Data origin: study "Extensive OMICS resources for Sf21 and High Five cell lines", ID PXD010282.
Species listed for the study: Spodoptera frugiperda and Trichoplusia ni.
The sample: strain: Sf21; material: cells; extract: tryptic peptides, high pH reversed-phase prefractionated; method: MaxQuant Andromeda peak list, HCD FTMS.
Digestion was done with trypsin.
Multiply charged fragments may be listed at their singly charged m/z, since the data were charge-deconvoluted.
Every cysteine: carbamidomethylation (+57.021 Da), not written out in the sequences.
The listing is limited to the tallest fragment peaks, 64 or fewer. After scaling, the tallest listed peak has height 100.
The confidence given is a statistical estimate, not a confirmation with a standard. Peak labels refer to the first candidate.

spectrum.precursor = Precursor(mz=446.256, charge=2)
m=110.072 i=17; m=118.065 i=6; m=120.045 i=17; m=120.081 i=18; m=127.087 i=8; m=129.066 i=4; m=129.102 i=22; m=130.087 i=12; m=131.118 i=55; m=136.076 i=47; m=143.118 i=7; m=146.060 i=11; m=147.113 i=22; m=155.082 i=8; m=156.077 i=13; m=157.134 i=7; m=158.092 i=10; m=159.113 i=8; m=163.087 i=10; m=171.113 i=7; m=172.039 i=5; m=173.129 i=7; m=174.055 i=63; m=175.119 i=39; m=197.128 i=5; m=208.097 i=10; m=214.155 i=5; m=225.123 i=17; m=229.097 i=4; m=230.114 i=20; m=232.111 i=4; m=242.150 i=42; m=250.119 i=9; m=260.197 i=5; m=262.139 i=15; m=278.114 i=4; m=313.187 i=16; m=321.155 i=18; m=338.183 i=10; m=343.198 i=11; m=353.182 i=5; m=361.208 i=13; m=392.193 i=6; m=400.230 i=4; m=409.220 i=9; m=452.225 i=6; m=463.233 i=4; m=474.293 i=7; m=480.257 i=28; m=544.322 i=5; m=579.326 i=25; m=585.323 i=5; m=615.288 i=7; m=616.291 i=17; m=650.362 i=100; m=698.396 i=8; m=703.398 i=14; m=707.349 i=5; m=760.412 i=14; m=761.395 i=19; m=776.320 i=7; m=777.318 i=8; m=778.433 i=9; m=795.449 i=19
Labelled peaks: y1 +R 175.119, y2 +Y 338.183, y3 +A 409.220, y4 +A 480.257, y5 +V 579.326, y6 +A 650.362, b2 +LQ 242.150, b3 +A 313.187, y1-NH3 158.092, y2-NH3 321.155, y3-NH3 392.193, y4-NH3 463.233, y7-NH3 761.395, b2-NH3 225.123, a2 214.155, AV-CO internal 143.118, AV internal 171.113, imm Y 136.076
Rank 1: LQAVAAYR
P(correct): 99%
Runners-up: none found
Modifications: none; Calculated mass: 890.4974 Da; Neutral mass: 890.497 Da; Residues whose order the peaks leave open: L1-Q2